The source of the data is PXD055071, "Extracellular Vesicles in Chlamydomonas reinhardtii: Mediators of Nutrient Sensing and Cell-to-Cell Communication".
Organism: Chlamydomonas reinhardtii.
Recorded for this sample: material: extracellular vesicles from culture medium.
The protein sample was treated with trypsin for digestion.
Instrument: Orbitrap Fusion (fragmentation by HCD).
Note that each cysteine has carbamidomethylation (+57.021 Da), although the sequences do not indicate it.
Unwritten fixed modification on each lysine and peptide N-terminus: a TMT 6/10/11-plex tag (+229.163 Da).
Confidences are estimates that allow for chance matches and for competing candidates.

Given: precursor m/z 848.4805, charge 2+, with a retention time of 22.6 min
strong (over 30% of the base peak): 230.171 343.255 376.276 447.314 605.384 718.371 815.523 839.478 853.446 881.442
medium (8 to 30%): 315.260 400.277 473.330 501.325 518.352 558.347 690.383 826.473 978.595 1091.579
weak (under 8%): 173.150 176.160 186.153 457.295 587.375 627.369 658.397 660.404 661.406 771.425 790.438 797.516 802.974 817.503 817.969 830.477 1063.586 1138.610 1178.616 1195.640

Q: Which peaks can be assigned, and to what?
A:
- whole tag, 230.171
- a1, 315.260
- b1, 343.255
- y1, 376.276
- b2, 400.277
- y2, 447.314
- a3, 473.330
- b3, 501.325
- y3, 518.352
- b4, 558.347
- y4-H2O, 587.375
- y4, 605.384
- a5, 690.383
- b5, 718.371
- y6-H2O, 797.516
- y6, 815.523
- p-H2O++, 839.478
- a6, 853.446
- b6, 881.442
- a8, 1063.586
- b8, 1091.579
- y8, 1138.610
- b9, 1178.616
- y9, 1195.640

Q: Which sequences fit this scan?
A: LGTGCYPISAAK - firm, 99%

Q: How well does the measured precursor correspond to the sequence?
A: Theoretical m/z = 848.4788, thus error = +2.0 ppm.

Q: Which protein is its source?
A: Uncharacterized protein (CHLRE_02g087250v5, A8I8R3), residues 66 to 77.